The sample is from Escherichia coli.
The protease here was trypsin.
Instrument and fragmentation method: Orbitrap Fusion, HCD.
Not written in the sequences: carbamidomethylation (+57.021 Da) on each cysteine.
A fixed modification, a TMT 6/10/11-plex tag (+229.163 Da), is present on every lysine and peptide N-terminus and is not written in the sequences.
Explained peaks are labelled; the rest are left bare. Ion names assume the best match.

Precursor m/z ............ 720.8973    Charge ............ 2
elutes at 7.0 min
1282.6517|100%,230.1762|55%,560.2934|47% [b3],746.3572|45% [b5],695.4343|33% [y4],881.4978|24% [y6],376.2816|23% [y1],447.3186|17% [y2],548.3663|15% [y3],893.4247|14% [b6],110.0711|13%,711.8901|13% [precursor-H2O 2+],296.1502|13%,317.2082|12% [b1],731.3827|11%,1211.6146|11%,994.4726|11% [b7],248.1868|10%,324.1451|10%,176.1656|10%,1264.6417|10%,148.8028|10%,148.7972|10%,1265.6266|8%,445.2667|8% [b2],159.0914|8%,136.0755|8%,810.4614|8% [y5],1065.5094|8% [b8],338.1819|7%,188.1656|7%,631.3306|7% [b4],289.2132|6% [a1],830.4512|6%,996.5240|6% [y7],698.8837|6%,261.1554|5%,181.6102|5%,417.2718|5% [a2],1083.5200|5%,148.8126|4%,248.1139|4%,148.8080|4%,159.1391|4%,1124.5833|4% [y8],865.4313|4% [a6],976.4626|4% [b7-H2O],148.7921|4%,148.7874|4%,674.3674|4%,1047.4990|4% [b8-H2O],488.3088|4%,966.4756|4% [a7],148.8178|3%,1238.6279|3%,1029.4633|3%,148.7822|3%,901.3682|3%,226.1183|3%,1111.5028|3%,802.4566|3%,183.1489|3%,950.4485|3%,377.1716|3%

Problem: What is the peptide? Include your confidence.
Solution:
* SQDADFTAK - very high, 99%

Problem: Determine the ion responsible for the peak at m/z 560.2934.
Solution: m/z 560.2934 is identified as b3, representing the first 3 residues (SQD), charge 1+.

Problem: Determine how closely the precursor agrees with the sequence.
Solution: The theoretical value, m/z 720.8904, yields a relative error of +9.6 ppm.

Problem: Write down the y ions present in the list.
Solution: y1, y2, y3, y4, y5, y6, y7 and y8.

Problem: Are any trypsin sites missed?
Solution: No missed sites.